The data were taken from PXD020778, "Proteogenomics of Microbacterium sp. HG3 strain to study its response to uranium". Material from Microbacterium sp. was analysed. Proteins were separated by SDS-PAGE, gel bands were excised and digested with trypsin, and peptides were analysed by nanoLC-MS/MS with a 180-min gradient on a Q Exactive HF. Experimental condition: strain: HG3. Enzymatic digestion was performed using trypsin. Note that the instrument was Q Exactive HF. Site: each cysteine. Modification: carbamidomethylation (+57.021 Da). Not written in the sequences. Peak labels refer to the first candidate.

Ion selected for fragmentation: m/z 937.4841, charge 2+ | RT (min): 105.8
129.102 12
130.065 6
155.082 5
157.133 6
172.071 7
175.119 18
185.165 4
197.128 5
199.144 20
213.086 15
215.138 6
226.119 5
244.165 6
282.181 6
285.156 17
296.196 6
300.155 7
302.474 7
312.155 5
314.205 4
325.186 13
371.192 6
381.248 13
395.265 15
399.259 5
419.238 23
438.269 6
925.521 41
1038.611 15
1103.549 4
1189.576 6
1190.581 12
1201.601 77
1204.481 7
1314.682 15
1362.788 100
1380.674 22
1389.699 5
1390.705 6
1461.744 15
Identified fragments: y1+ +R (175.119) | y9+ (1201.601) | y10+ +L (1314.682) | y11+ +F (1461.744) | b2+ +NG (172.071) | b3+ +L (285.156) | b12-H2O+ (1390.705)
Rank 1: NGLQFLPFNTLYQYR
Posterior probability: 90%
Other contenders: none found
Mods: none; Elemental formula: C89H128N22O23; Precursor mass error: +0.7 ppm; Backbone bonds with an ion: 6 of 14; Precursor neutral mass: 1872.954 Da; Order not shown by the fragments: N1-G2, P7-Y14
Another precursor seems to contribute: VVVTLPGAVLPGPFPIAAR/2 at m/z 937.57, with b2+ (199.144) | b4+ (399.259) | y9+ (925.521) | y10+ (1038.611) | y14+ (1362.788)